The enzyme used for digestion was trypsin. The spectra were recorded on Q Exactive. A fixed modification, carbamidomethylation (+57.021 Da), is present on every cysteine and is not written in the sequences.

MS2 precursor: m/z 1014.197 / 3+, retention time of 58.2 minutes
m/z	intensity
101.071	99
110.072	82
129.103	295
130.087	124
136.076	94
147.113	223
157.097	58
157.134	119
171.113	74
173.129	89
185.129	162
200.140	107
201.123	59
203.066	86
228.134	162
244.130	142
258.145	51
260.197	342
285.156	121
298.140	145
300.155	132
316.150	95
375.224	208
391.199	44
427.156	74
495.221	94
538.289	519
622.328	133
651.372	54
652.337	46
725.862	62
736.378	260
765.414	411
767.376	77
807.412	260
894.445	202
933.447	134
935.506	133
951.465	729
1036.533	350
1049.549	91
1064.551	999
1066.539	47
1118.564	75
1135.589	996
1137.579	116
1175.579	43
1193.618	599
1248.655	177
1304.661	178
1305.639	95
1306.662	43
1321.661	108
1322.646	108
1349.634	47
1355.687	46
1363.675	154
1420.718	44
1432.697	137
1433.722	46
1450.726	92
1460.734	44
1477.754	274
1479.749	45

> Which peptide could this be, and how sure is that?
SGVVAAHNASGIALDSIGVQGSNGINIYDLK 99%

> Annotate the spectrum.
[(147.113, "y1"), (260.197, "y2"), (375.224, "y3"), (538.289, "y4"), (651.372, "y5"), (765.414, "y6"), (1049.549, "y9"), (1193.618, "y11"), (1321.661, "y12"), (1477.754, "y14"), (244.130, "b3"), (622.328, "b7"), (736.378, "b8"), (807.412, "b9"), (894.445, "b10"), (951.465, "b11"), (1064.551, "b12"), (1135.589, "b13"), (1248.655, "b14"), (1450.726, "b16"), (725.862, "b16^2"), (129.103, "y1-18"), (130.087, "y1-17"), (1304.661, "y12-17"), (652.337, "y12-18^2"), (1460.734, "y14-17"), (933.447, "b11-18"), (1118.564, "b13-17"), (1433.722, "b16-17"), (157.097, "int GV"), (157.134, "int IA-28"), (171.113, "int VA"), (173.129, "int SI-28"), (185.129, "int IA"), (200.140, "int VQ-28"), (201.123, "int SI"), (203.066, "int DS"), (228.134, "int VQ"), (258.145, "int SGI"), (285.156, "int GVQ"), (298.140, "int LDS-18"), (300.155, "int ALD"), (316.150, "int LDS"), (391.199, "int NIY"), (101.071, "Imm-Q"), (110.072, "Imm-H"), (136.076, "Imm-Y")]